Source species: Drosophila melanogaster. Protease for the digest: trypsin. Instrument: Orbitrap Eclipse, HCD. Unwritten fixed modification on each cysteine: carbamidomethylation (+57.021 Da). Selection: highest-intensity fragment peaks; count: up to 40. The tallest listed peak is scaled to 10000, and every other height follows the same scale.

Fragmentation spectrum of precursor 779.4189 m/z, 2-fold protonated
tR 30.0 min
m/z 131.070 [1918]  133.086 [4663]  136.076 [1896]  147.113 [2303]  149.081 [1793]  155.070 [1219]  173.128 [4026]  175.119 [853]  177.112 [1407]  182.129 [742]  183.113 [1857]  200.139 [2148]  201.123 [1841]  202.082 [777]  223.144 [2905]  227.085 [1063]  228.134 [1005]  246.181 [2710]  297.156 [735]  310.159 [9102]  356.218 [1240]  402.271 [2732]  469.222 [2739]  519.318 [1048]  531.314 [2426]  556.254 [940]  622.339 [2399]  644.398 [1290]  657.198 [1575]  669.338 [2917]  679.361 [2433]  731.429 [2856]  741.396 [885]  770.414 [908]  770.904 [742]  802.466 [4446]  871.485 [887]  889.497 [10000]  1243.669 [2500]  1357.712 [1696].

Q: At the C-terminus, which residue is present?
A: K, lysine.

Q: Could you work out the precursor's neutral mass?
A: Applying (m/z − 1.00728) × 2 yields 1556.823 Da.

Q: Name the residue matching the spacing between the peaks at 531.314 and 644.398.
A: Gap: 113.084 | Match: leucine or isoleucine (L/I) | Residue mass: 113.084

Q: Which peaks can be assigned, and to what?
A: 147.11 is y1, 246.18 is y2, 402.27 is y4, 531.31 is y5, 644.40 is y6, 731.43 is y7, 802.47 is y8, 889.50 is y9, 1243.67 is y10, 622.34 is y10^2+, 1357.71 is y11, 679.36 is y11^2+, 201.12 is b2, 669.34 is b4, 871.49 is y9-18, 183.11 is b2-18, 297.16 is b3-18, 173.13 is a2, 770.41 is parent-18^2+, 770.90 is parent-17^2+, 200.14 is internal LN-28, 228.13 is internal LN, 469.22 is internal NK[Biotin], 556.25 is internal NK[Biotin]S

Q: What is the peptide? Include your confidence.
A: SLNK[Biotin]SASIEGVVK
Confidence: strong, 90%
Other contenders: none

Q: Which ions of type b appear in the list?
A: b2 and b4.

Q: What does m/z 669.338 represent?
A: The signal at m/z 669.338 is annotated b4: the first 4 residues (SLNK), charge 1+.

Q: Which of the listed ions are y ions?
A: y1, y2, y4, y5, y6, y7, y8, y9, y10 and y11.

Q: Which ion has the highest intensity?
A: The ion y9 gives the peak at m/z 889.497; it corresponds to the last 9 residues (SASIEGVVK), charge 1+.